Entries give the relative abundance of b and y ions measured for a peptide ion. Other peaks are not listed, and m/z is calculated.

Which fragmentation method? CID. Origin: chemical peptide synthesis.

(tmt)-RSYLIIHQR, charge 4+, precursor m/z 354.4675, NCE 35
175.12 / 11.00 "y1"
193.64 / 3.00 "b1²⁺"
220.62 / 21.00 "y3²⁺"
222.81 / 3.00 "y5³⁺"
237.16 / 1.00 "b2²⁺"
277.16 / 6.00 "y4²⁺"
303.18 / 42.99 "y2"
314.86 / 2.00 "y7³⁺"
318.69 / 5.00 "b3²⁺"
333.71 / 8.00 "y5²⁺"
343.87 / 5.00 "y8³⁺"
371.56 / 7.00 "b7³⁺"
375.23 / 21.00 "b4²⁺"
390.25 / 5.00 "y6²⁺"
414.25 / 8.00 "b8³⁺"
431.77 / 100.00 "b5²⁺"
440.24 / 36.01 "y3"
471.78 / 1.00 "y7²⁺"
473.30 / 2.00 "b2"
488.31 / 50.00 "b6²⁺"
515.30 / 1.00 "y8²⁺"
553.32 / 5.00 "y4"
556.84 / 4.00 "b7²⁺"
749.45 / 2.00 "b4"
862.53 / 2.00 "b5"

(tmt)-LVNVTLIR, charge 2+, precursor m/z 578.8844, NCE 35
175.12 / 30.00 "y1"
288.20 / 6.00 "y2"
301.21 / 17.00 "y5²⁺"
343.25 / 87.99 "b1"
401.29 / 5.00 "y3"
442.32 / 38.99 "b2"
502.33 / 14.00 "y4"
556.37 / 73.00 "b3"
601.40 / 12.00 "y5"
655.43 / 33.01 "b4"
715.45 / 43.99 "y6"
756.48 / 41.99 "b5"
814.51 / 100.00 "y7"
869.57 / 93.02 "b6"
982.65 / 71.00 "b7"

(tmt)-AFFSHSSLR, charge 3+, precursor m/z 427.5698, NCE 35
175.12 / 7.00 "y1"
288.20 / 7.00 "y2"
300.17 / 38.99 "y5²⁺"
301.21 / 4.00 "b1"
343.68 / 14.00 "y6²⁺"
375.24 / 24.00 "y3"
410.22 / 32.01 "b5²⁺"
417.22 / 8.00 "y7²⁺"
448.28 / 18.01 "b2"
453.74 / 18.01 "b6²⁺"
462.27 / 100.00 "y4"
490.75 / 3.00 "y8²⁺"
497.25 / 6.00 "b7²⁺"
553.80 / 5.00 "b8²⁺"
595.34 / 28.00 "b3"
599.33 / 18.01 "y5"
682.38 / 50.98 "b4"
686.36 / 5.00 "y6"

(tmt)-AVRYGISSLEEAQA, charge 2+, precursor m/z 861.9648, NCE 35
301.21 / 2.00 "b1"
400.28 / 2.00 "b2"
532.31 / 2.00 "b8²⁺"
556.38 / 2.00 "b3"
588.85 / 4.00 "b9²⁺"
653.37 / 17.00 "b10²⁺"
660.32 / 1.00 "y6"
717.89 / 41.99 "b11²⁺"
719.44 / 2.00 "b4"
753.41 / 35.01 "b12²⁺"
776.46 / 2.00 "b5"
817.44 / 100.00 "b13²⁺"
834.38 / 1.00 "y8"
889.55 / 3.00 "b6"
976.58 / 2.00 "b7"
1063.61 / 2.00 "b8"
1176.69 / 3.00 "b9"
1305.74 / 4.00 "b10"
1323.65 / 1.00 "y12"
1422.72 / 1.00 "y13"
1434.78 / 4.00 "b11"
1505.82 / 6.00 "b12"

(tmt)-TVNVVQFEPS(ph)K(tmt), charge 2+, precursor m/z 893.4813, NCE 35
331.22 / 3.33 "b1"
376.28 / 38.90 "y1"
430.29 / 7.78 "b2"
458.72 / 5.55 "y5²⁺"
522.75 / 1.11 "y6²⁺"
543.27 / 14.45 "y2"
544.33 / 10.00 "b3"
572.29 / 5.55 "y7²⁺"
621.82 / 1.11 "y8²⁺"
640.33 / 26.67 "y3"
643.40 / 15.56 "b4"
678.84 / 3.33 "y9²⁺"
728.38 / 12.22 "y10²⁺"
742.47 / 26.67 "b5"
769.37 / 17.78 "y4"
870.52 / 45.55 "b6"
916.44 / 6.67 "y5"
1017.59 / 15.56 "b7"
1044.50 / 2.22 "y6"
1143.56 / 8.89 "y7"
1146.64 / 100.00 "b8"
1242.63 / 3.33 "y8"
1243.69 / 2.22 "b9"
1356.68 / 3.33 "y9"
1410.69 / 5.55 "b10"
1455.74 / 1.11 "y10"

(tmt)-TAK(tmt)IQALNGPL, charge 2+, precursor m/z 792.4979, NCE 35
331.22 / 1.00 "b1"
400.22 / 1.00 "y4"
402.26 / 2.00 "b2"
500.83 / 14.00 "b5²⁺"
513.30 / 2.00 "y5"
536.35 / 14.00 "b6²⁺"
584.34 / 1.00 "y6"
592.89 / 32.01 "b7²⁺"
627.39 / 2.00 "y10²⁺"
649.91 / 100.00 "b8²⁺"
678.42 / 56.01 "b9²⁺"
712.40 / 2.00 "y7"
726.95 / 15.00 "b10²⁺"
759.51 / 11.00 "b3"
872.60 / 4.00 "b4"
1000.66 / 9.00 "b5"
1071.69 / 7.00 "b6"
1182.74 / 1.00 "y9"
1184.78 / 8.00 "b7"
1253.78 / 1.00 "y10"
1298.82 / 2.00 "b8"
1355.84 / 4.00 "b9"

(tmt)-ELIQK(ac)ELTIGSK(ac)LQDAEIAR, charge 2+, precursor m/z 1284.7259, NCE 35
359.21 / 4.00 "b1"
472.30 / 18.99 "b2"
488.28 / 5.00 "y4"
559.32 / 40.99 "y5"
585.38 / 18.99 "b3"
586.82 / 16.00 "y10²⁺"
674.35 / 12.00 "y6"
713.44 / 16.00 "b4"
802.41 / 11.00 "y7"
883.55 / 24.00 "b5"
915.49 / 18.01 "y8"
1012.59 / 47.00 "b6"
1085.59 / 12.00 "y9"
1125.67 / 47.00 "b7"
1172.63 / 15.00 "y10"
1226.72 / 25.00 "b8"
1229.65 / 100.00 "y11"
1339.80 / 5.00 "b9"
1342.73 / 23.00 "y12"
1396.82 / 8.00 "b10"
1443.78 / 25.00 "y13"
1483.86 / 5.00 "b11"
1556.86 / 18.01 "y14"
1653.96 / 2.00 "b12"
1685.91 / 9.00 "y15"
1767.05 / 6.00 "b13"
1856.01 / 6.00 "y16"
1895.11 / 2.00 "b14"
1984.07 / 3.00 "y17"

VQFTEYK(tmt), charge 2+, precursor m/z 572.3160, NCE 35
228.13 / 24.00 "b2"
375.20 / 16.00 "b3"
376.28 / 41.99 "y1"
458.75 / 13.00 "y5²⁺"
476.25 / 10.00 "b4"
522.78 / 9.00 "y6²⁺"
539.34 / 100.00 "y2"
605.29 / 26.00 "b5"
668.38 / 22.00 "y3"
768.36 / 16.00 "b6"
769.43 / 42.99 "y4"
916.50 / 73.00 "y5"

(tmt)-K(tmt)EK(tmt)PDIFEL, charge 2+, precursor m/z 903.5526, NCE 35
587.43 / 3.00 "b1"
643.41 / 100.00 "b5²⁺"
699.95 / 8.00 "b6²⁺"
716.47 / 6.00 "b2"
733.38 / 2.00 "y6"
773.48 / 10.00 "b7²⁺"
838.01 / 34.01 "b8²⁺"
1073.73 / 3.00 "b3"
1090.63 / 4.00 "y7"
1219.68 / 2.00 "y8"